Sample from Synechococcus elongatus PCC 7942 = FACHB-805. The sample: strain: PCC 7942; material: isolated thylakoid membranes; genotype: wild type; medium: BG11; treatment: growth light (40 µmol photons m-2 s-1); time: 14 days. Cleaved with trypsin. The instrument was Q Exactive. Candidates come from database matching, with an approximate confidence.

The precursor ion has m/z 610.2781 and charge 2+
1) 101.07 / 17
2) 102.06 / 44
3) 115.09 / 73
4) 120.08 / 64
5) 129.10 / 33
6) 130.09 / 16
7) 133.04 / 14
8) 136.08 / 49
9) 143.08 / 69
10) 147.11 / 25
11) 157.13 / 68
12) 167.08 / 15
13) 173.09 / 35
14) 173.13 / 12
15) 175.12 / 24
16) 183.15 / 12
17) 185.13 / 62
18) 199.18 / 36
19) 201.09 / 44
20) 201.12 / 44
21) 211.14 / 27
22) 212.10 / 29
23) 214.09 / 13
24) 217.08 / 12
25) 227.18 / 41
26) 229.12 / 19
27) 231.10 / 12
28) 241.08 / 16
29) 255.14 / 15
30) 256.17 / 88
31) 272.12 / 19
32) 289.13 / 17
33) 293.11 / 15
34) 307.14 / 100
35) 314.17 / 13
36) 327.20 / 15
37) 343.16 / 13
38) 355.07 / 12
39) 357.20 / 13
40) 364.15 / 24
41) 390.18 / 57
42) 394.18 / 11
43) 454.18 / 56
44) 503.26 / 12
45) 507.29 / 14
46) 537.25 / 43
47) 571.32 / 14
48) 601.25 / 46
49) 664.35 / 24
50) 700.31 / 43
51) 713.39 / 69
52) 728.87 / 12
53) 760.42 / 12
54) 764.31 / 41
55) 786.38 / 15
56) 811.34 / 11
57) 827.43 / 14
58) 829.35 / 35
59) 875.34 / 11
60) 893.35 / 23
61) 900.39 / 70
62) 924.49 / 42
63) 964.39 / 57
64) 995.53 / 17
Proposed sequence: AAIAEYFM[+15.9949]C[+57.0215]K
How sure: 0.99
Molecular formula: C54H82N12O16S2; Error: +0.3 ppm; Protein match: ATP synthase subunit alpha (atpA, Q31RF1); Location: 244-253; Neutral mass: 1218.542 Da; Cleavage: one end was not made by the enzyme; Order taken from the database: none
Ions assigned:
1) 101.07 / 17 "?"
2) 102.06 / 44 "imm. E"
3) 115.09 / 73 "a2"
4) 120.08 / 64 "imm. F"
5) 129.10 / 33 "y1-H2O"
6) 130.09 / 16 "y1-NH3"
7) 133.04 / 14 "imm. C(cam)"
8) 136.08 / 49 "imm. Y"
9) 143.08 / 69 "b2"
10) 147.11 / 25 "y1"
11) 157.13 / 68 "?"
12) 167.08 / 15 "?"
13) 173.09 / 35 "?"
14) 173.13 / 12 "?"
15) 175.12 / 24 "?"
16) 183.15 / 12 "?"
17) 185.13 / 62 "?"
18) 199.18 / 36 "?"
19) 201.09 / 44 "?"
20) 201.12 / 44 "?"
21) 211.14 / 27 "?"
22) 212.10 / 29 "?"
23) 214.09 / 13 "?"
24) 217.08 / 12 "?"
25) 227.18 / 41 "?"
26) 229.12 / 19 "?"
27) 231.10 / 12 "?"
28) 241.08 / 16 "?"
29) 255.14 / 15 "?"
30) 256.17 / 88 "b3"
31) 272.12 / 19 "?"
32) 289.13 / 17 "y2-H2O"
33) 293.11 / 15 "?"
34) 307.14 / 100 "y2"
35) 314.17 / 13 "int(IAE)"
36) 327.20 / 15 "b4"
37) 343.16 / 13 "?"
38) 355.07 / 12 "?"
39) 357.20 / 13 "?"
40) 364.15 / 24 "int(AEY)"
41) 390.18 / 57 "y3-CH4SO"
42) 394.18 / 11 "?"
43) 454.18 / 56 "y3"
44) 503.26 / 12 "?"
45) 507.29 / 14 "?"
46) 537.25 / 43 "y4-CH4SO"
47) 571.32 / 14 "?"
48) 601.25 / 46 "y4"
49) 664.35 / 24 "?"
50) 700.31 / 43 "y5-CH4SO"
51) 713.39 / 69 "?"
52) 728.87 / 12 "?"
53) 760.42 / 12 "?"
54) 764.31 / 41 "y5"
55) 786.38 / 15 "?"
56) 811.34 / 11 "?"
57) 827.43 / 14 "?"
58) 829.35 / 35 "y6-CH4SO"
59) 875.34 / 11 "y6-H2O"
60) 893.35 / 23 "y6"
61) 900.39 / 70 "y7-CH4SO"
62) 924.49 / 42 "?"
63) 964.39 / 57 "y7"
64) 995.53 / 17 "?"